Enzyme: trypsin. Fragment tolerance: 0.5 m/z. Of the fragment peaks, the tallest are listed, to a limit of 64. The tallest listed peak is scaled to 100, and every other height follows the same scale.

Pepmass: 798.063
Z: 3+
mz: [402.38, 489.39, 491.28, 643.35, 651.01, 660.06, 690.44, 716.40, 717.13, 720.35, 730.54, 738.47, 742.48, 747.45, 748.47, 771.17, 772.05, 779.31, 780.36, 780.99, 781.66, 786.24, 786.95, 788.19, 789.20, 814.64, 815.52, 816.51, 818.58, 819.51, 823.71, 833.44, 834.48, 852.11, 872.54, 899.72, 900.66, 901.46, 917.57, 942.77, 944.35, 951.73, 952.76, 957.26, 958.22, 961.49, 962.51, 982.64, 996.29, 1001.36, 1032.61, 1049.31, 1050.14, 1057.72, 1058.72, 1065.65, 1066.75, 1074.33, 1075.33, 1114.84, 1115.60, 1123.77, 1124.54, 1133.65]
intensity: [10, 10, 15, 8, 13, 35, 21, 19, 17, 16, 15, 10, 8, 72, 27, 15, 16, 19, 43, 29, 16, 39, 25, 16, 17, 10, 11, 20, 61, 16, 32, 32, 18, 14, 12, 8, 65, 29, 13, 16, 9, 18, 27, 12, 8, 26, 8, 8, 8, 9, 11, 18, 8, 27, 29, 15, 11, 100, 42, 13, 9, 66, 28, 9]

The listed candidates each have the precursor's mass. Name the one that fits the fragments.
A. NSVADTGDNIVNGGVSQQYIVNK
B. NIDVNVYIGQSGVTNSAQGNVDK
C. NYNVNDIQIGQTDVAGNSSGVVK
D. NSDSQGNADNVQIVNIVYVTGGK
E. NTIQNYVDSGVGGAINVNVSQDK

Candidate C, NYNVNDIQIGQTDVAGNSSGVVK.

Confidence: 99%
Peak labels: 1074.33 = b_21++, 747.45 = y_8, 1123.77 = b_22++, 818.58 = y_9, 780.36 = y_16++, 660.06 = y_14++, 833.44 = b_7, 823.71 = b_15++, 952.76 = b_18++, 748.47 = y_8 isotope, 961.49 = b_8, 690.44 = y_7, 716.40 = y_15++, 951.73 = y_19++, 834.48 = b_7 isotope, 819.51 = y_9 isotope, 720.35 = b_6, 491.28 = b_4, 852.11 = b_16++, 917.57 = y_10, 1032.61 = y_11, 402.38 = y_4, 738.47 = b_13++, 489.39 = y_5, 1133.65 = y_12, 1001.36 = y_20++, 962.51 = b_8 isotope, 996.29 = b_19++